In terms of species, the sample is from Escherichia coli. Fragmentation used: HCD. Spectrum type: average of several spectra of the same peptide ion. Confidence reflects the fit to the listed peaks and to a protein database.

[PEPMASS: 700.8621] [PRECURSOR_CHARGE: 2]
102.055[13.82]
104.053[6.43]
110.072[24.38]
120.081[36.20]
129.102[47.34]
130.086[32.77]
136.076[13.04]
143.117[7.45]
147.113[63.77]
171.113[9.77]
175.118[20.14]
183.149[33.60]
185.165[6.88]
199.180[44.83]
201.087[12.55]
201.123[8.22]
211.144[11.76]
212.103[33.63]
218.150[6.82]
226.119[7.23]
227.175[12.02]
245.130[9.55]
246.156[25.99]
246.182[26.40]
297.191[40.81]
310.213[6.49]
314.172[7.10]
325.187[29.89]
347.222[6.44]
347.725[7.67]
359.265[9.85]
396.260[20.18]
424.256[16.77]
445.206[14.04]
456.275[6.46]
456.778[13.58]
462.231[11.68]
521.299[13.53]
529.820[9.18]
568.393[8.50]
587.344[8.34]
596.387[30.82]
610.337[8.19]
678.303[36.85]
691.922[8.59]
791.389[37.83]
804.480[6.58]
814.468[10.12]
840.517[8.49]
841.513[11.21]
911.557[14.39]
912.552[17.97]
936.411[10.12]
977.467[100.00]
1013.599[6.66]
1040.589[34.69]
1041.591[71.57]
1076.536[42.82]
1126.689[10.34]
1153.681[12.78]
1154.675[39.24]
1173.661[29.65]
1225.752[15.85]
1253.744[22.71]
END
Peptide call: GGPIVWLSETDAR
Estimated confidence: tentative, 50%
Runners-up: GGPIVWISETDAR (tentative, 50%)
Assignments, taking the likeliest candidate: 977.467 -> y8 | 1076.536 -> y9 | 297.191 -> a4 | 791.389 -> y7 | 678.303 -> y6 | 212.103 -> b3 | 325.187 -> b4 | 246.156 -> y2 | 396.260 -> a5 | 175.118 -> y1 | 424.256 -> b5 | 445.206 -> y4-NH3 | 102.055 -> immonium E | 462.231 -> y4 | 610.337 -> b6 | 310.213 -> int. PIV